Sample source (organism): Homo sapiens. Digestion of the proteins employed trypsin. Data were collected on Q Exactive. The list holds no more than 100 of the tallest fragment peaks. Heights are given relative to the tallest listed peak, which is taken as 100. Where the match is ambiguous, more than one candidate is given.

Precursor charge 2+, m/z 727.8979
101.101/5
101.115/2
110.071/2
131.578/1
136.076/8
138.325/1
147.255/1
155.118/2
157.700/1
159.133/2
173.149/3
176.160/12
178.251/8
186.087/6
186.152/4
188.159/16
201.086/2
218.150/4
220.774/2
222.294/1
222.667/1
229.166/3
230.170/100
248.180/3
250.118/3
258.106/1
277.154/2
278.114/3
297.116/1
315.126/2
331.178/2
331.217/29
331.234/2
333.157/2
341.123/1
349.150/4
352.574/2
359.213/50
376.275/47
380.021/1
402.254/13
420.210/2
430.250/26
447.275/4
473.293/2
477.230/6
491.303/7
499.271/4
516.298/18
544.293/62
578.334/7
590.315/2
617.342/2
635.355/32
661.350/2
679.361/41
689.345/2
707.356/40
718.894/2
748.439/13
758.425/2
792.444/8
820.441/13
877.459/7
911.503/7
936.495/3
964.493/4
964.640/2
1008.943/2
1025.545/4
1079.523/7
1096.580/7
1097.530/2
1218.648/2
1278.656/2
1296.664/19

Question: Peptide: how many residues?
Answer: 9 amino acid residues.

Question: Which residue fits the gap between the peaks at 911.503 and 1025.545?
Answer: With a residue mass of 114.043, asparagine (N) matches the gap of 114.042.

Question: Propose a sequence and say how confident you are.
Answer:
1. (tmt)-EANYIGSDK(tmt) | 0.99

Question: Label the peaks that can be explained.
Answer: {"376.275": "y1 +K(tmt)", "491.303": "y2 +D", "578.334": "y3 +S", "635.355": "y4 +G", "748.439": "y5 +I", "911.503": "y6 +Y", "1025.545": "y7 +N", "1096.580": "y8 +A", "359.213": "b1 +(tmt)-E", "430.250": "b2 +A", "544.293": "b3 +N", "707.356": "b4 +Y", "820.441": "b5 +I", "877.459": "b6 +G", "964.493": "b7 +S", "1079.523": "b8 +D", "473.293": "y2-H2O", "617.342": "y4-H2O", "689.345": "b4-H2O", "331.217": "a1", "402.254": "a2", "516.298": "a3", "679.361": "a4", "792.444": "a5", "936.495": "a7", "718.894": "precursor-H2O^2+", "186.087": "int(AN)", "250.118": "int(NY-CO)", "277.154": "int(YI)", "278.114": "int(NY)", "349.150": "int(ANY)", "136.076": "imm Y", "230.170": "whole tag"}

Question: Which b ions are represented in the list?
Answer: b1, b2, b3, b4, b5, b6, b7 and b8.

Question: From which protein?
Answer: Serum amyloid A-1 protein (SAA1, P0DJI8), residues 44 to 52; it is shared, with other genes numbering 1.

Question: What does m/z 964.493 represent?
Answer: m/z 964.493 is labelled b7, which refers to the first 7 residues (EANYIGS), charge 1+.